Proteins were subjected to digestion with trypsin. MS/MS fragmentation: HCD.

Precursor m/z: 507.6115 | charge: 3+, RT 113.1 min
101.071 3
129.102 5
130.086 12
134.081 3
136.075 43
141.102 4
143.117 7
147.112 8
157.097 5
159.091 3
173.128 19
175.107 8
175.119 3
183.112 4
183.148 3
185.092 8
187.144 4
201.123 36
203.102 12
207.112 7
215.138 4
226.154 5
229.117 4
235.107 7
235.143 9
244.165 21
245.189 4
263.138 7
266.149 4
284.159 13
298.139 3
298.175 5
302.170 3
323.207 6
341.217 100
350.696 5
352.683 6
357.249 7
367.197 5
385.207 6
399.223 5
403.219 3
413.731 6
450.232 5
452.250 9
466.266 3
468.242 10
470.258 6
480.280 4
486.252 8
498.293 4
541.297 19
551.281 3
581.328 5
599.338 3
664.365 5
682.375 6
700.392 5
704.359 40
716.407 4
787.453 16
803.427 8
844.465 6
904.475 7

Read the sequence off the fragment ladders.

The precursor sits at m/z 507.6115 with charge 3+, so the neutral mass is 1519.813 Da.

For the y series, read from the C-terminus and start from water plus a proton (19.018):
y1 147.112: +128.094 = K
y2 244.165: +97.053 = P
y3 341.217: +97.052 = P
y4 470.258: +129.041 = E
y5 541.297: +71.039 = A
y6 704.359: +163.062 = Y
y7 803.427: +99.068 = V
y8 904.475: +101.048 = T
The whole peptide (MH+) lies 616.34 above the last y ion, matching a gap, left open

b ladder from the N-terminus, baseline proton = 1.007:
b2 203.102: +202.095 = possibly A + M, or T + T (order not shown)
b3 302.170: +99.068 = V
b4 403.219: +101.049 = T

Across the two ladders, b 403.219 to the complement of y 904.475: 214.13 = possibly L/I + T (order not shown)

Reading, N- to C-terminus: [202.095 Da]VT[214.13 Da]TVYAEPPK (unresolved stretches are given as masses).

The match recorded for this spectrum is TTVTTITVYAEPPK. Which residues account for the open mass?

202.095 Da is TT, whose residues add up to 202.095.
214.13 Da is TI, whose residues add up to 214.132.
Peptide mass: 1519.813 Da (calculated).

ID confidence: 99%
Fragment matches: 129.102 (y1-H2O), 130.086 (y1-NH3), 136.075 (imm. Y), 147.112 (y1), 173.128 (TV-CO internal), 175.107 (a2), 183.112 (TV-H2O internal), 185.092 (b2-H2O), 187.144 (TI-CO internal), 201.123 (TV internal), 203.102 (b2), 207.112 (YA-CO internal), 215.138 (TI internal), 226.154 (y2-H2O), 235.107 (YA internal), 235.143 (VY-CO internal), 244.165 (y2), 263.138 (VY internal), 284.159 (b3-H2O), 298.139 (AEP internal), 302.170 (b3), 323.207 (y3-H2O), 341.217 (y3), 352.683 (y6++), 385.207 (b4-H2O), 403.219 (b4), 452.250 (y4-H2O), 470.258 (y4), 486.252 (b5-H2O), 541.297 (y5), 599.338 (b6-H2O), 700.392 (b7-H2O), 704.359 (y6), 803.427 (y7), 904.475 (y8)